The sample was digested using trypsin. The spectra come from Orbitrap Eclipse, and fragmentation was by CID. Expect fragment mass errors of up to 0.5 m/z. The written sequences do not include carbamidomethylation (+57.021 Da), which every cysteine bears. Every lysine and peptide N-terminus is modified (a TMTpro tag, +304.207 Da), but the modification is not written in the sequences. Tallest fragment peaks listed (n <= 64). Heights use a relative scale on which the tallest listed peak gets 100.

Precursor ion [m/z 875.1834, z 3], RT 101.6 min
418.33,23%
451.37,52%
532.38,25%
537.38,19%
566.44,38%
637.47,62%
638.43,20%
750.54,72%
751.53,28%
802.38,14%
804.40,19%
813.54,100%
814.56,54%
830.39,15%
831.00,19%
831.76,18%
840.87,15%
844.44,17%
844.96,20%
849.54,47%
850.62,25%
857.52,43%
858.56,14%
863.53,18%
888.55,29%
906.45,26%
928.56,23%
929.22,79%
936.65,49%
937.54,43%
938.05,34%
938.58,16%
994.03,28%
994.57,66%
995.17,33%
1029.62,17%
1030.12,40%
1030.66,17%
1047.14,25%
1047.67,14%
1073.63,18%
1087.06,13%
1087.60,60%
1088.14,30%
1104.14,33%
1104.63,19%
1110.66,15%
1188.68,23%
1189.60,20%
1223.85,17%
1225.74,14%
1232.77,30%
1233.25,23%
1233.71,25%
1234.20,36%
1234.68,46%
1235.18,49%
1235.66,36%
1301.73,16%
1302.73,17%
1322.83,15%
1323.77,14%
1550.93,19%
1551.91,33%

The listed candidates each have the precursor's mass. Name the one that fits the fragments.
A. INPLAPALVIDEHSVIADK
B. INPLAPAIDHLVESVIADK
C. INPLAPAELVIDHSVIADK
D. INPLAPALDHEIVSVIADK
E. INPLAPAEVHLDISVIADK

Answer C: INPLAPAELVIDHSVIADK.

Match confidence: confident, 99%
What each peak is:
| m/z | ion |
|---|---|
| 451.37 | y1 |
| 566.44 | y2 |
| 637.47 | y3 |
| 750.54 | y4 |
| 849.54 | y5 |
| 936.65 | y6 |
| 1073.63 | y7 |
| 537.38 | y7(2+) |
| 1188.68 | y8 |
| 1301.73 | y9 |
| 857.52 | y13(2+) |
| 906.45 | y14(2+) |
| 418.33 | b1 |
| 532.38 | b2 |
| 813.54 | b5 |
| 1110.66 | b8 |
| 1223.85 | b9 |
| 1322.83 | b10 |
| 1550.93 | b12 |
| 844.96 | b13(2+) |
| 994.57 | b16(2+) |
| 1029.62 | b17(2+) |
| 1087.60 | b18(2+) |
| 928.56 | b15-18(2+) |
| 638.43 | y3 iso1 |
| 751.53 | y4 iso1 |
| 814.56 | b5 iso1 |
| 850.62 | y5 iso1 |
| 1189.60 | y8 iso1 |
| 1323.77 | b10 iso1 |